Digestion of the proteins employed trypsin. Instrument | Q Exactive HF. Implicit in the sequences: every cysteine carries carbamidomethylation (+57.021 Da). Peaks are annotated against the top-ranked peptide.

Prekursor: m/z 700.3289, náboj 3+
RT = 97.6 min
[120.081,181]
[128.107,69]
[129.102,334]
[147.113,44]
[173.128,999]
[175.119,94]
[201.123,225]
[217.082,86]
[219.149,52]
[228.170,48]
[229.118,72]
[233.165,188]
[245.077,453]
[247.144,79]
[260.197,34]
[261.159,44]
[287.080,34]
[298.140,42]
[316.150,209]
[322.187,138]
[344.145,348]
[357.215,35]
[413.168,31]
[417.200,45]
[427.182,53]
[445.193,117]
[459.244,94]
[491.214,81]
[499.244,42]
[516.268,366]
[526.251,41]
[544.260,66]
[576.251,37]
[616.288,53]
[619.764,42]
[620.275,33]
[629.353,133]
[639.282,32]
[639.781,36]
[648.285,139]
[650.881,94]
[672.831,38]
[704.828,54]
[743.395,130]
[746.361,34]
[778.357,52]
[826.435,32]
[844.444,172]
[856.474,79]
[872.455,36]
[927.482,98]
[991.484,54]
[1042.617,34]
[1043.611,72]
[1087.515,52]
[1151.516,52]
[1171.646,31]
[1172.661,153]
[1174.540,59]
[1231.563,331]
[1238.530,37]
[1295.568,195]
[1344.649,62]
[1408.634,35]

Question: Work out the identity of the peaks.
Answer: 175.119 -> y1, 322.187 -> y2, 459.244 -> y3, 516.268 -> y4, 629.353 -> y5, 743.395 -> y6, 844.444 -> y7, 991.484 -> y8, 1151.516 -> y9, 576.251 -> y9²⁺, 1238.530 -> y10, 619.764 -> y10²⁺, 1295.568 -> y11, 648.285 -> y11²⁺, 1408.634 -> y12, 704.828 -> y12²⁺, 778.357 -> y13²⁺, 201.123 -> b2, 316.150 -> b3, 445.193 -> b4, 544.260 -> b5, 499.244 -> y4-NH3, 826.435 -> y7-H2O, 927.482 -> y8-CH4SO, 1087.515 -> y9-CH4SO, 1174.540 -> y10-CH4SO, 1231.563 -> y11-CH4SO, 616.288 -> y11-CH4SO²⁺, 639.282 -> y11-H2O²⁺, 639.781 -> y11-NH3²⁺, 1344.649 -> y12-CH4SO, 672.831 -> y12-CH4SO²⁺, 746.361 -> y13-CH4SO²⁺, 298.140 -> b3-H2O, 427.182 -> b4-H2O, 526.251 -> b5-H2O, 173.128 -> a2, 417.200 -> a4, 217.082 -> internal-DE-CO, 219.149 -> internal-VF-CO, 229.118 -> internal-ID, 233.165 -> internal-FI-CO, 245.077 -> internal-DE, 247.144 -> internal-VF, 261.159 -> internal-FI, 344.145 -> internal-DEV, 491.214 -> internal-DEVF, 120.081 -> imm. F

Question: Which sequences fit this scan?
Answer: SIDEVFIGSCM[Oxidation]TNIGHFR - 0.99

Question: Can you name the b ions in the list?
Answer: b2, b3, b4 and b5.

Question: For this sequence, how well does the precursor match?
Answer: Error in ppm: +1.7 (calculated m/z 700.3277).

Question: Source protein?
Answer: Aconitate hydratase B (acnB, A0AAI8QH17), residues 706 to 723.